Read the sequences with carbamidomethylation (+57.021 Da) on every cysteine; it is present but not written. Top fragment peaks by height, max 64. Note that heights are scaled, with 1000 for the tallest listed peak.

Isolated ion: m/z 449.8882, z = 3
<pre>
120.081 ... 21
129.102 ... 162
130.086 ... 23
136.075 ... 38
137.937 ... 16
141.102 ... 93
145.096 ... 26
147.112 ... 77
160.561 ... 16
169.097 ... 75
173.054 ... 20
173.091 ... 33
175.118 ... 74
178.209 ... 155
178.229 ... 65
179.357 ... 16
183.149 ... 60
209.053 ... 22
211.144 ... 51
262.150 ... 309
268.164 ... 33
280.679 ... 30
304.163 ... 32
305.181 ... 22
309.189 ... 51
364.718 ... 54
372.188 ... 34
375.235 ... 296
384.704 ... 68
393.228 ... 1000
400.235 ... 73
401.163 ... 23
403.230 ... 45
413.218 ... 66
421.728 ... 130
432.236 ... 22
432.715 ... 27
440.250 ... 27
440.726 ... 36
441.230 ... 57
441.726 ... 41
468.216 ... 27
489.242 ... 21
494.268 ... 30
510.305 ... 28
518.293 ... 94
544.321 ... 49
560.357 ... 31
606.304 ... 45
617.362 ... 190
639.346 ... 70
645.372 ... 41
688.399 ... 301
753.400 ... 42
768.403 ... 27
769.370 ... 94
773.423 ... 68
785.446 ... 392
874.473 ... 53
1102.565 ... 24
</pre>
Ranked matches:
#1 ATGDETGAK[GG]VER [high, 90%]
Modifications: a diglycine remnant of ubiquitin on K9 | Elemental formula: C53H90N18O23 | Monoisotopic mass: 1346.6426 Da | Precursor mass error: +0.1 ppm | Matched intensity: 7% | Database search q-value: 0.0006 | From protein: Small ribosomal subunit protein eS1 (RPS3A, P61247) | Position in protein: 241-252 | Taxon: Homo sapiens | Order not fixed by the main ion series: A1-T2, G3-E5, G7-A8
Identified fragments:
* 145.096 = a2
* 173.091 = b2
* 175.118 = y1
* 304.163 = y2
* 403.230 = y3
* 645.372 = y4
* 773.423 = y6
* 874.473 = y7

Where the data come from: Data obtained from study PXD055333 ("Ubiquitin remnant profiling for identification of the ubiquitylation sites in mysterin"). Biological source: Homo sapiens. Sample conditions: strain: HEK293T; material: cells; genotype: mysterin RING finger mutant (H4014N) overexpression; extract: K-ε-GG ubiquitin remnant peptide enrichment. The digestion used trypsin. The fragmentation method was HCD, and the measurements were made on Orbitrap Fusion Lumos.